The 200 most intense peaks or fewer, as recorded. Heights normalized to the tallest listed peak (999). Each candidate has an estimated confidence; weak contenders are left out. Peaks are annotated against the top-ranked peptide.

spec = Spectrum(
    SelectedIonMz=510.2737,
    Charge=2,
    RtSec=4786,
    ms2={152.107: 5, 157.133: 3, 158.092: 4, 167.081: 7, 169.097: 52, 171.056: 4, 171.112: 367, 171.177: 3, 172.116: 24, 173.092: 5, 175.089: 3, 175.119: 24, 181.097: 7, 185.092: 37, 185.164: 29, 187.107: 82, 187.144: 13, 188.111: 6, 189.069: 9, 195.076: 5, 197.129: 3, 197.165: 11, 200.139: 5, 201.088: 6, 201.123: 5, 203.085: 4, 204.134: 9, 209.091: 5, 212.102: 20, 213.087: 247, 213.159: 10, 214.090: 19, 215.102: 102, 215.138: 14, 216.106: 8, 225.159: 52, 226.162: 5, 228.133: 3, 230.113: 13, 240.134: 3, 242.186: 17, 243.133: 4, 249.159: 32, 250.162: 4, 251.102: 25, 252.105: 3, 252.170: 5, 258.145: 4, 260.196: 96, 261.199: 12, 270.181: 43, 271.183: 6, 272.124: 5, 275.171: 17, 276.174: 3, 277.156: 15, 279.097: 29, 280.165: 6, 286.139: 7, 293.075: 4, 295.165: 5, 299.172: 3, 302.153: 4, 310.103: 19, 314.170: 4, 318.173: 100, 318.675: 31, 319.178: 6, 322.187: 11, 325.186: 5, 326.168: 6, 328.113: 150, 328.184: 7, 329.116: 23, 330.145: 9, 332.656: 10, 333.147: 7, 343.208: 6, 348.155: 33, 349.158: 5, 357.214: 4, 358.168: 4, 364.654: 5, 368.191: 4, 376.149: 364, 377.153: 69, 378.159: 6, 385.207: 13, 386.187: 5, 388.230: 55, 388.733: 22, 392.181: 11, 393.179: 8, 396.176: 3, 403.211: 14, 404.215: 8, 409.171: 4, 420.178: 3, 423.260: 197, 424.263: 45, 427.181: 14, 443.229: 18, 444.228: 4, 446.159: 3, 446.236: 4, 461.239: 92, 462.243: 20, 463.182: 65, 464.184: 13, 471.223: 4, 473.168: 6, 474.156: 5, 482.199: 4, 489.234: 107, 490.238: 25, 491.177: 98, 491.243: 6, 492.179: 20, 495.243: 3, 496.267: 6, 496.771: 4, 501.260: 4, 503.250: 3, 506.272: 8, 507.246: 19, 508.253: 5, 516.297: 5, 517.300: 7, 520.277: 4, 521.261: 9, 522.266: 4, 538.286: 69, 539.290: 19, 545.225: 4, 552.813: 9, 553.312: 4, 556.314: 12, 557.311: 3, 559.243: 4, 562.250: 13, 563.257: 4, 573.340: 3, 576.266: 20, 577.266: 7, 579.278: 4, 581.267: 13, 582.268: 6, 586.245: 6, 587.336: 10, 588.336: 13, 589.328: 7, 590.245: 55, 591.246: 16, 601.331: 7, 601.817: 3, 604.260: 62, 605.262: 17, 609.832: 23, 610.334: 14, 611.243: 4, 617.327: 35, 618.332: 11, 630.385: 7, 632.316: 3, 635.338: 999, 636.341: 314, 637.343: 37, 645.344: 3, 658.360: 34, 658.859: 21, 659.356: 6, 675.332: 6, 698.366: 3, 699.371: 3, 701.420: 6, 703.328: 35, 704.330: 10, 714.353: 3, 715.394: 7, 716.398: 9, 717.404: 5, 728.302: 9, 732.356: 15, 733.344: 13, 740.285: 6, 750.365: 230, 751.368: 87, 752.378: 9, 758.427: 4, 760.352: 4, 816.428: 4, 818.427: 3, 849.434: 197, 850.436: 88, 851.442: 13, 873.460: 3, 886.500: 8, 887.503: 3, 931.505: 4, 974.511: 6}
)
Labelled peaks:
y_2 260.196
y_3 423.260
y_4 538.286
y_5 635.338
y_5++ 318.173
y_6 750.365
y_7 849.434
b_2 171.112
b_3 270.181
b_4 385.207
b_7 760.352
y_4-H2O 520.277
y_4-NH3 521.261
y_5-H2O 617.327
y_6-H2O 732.356
y_6-NH3 733.344
b_3-H2O 252.170
b_6-H2O 579.278
a_3 242.186
a_4 357.214
int. DP-CO 185.092
int. LV-CO 185.164
int. VD-CO 187.107
int. DP 213.087
int. LV 213.159
int. VD 215.102
int. YL-CO 249.159
int. DY-CO 251.102
int. YL 277.156
int. DY 279.097
int. DPD 328.113
int. LVD 328.184
int. PDY 376.149
int. DYL 392.181
int. VDPD 427.181
int. PDYL 489.234
int. DPDY 491.177
b_2 M+1 172.116
int. VD-CO M+1 188.111
int. DP M+1 214.090
int. VD M+1 216.106
int. YL-CO M+1 250.162
int. DY-CO M+1 252.105
y_2 M+1 261.199
b_3 M+1 271.183
y_5++ M+1 318.675
y_5++ M+2 319.178
int. DPD M+1 329.116
int. PDY M+1 377.153
int. PDY M+2 378.159
y_3 M+1 424.263
int. PDYL M+1 490.238
int. PDYL M+2 491.243
int. DPDY M+1 492.179
y_4-NH3 M+1 522.266
y_4 M+1 539.290
y_5-H2O M+1 618.332
y_5 M+1 636.341
y_5 M+2 637.343
y_6 M+1 751.368
y_6 M+2 752.378
y_7 M+1 850.436
y_7 M+2 851.442
Peptide call: GLVDPDYLK (near certain)
Modifications: none
Precursor mass error: -0.7 ppm
Intensity explained: 76%
Bonds covered: 6 of 8
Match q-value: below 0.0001
Species: Ruegeria pomeroyi
Residues whose order the peaks leave open: G1-L2, L8-K9
Probable co-eluting peptide: MGLQAIPMR (2+, m/z 508.77): y_1 175.119, b_2 189.069, b_3 302.153, y_3 403.211, y_4 516.297, y_5 587.336, y_6 715.394

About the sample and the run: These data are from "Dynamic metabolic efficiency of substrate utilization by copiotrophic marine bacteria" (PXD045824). Species in the dataset: Alteromonas macleodii and Ruegeria pomeroyi DSS-3. Experimental condition: strain: DSS-3; material: cells; medium: acetate. Digestion: trypsin. Data were collected on Orbitrap Fusion.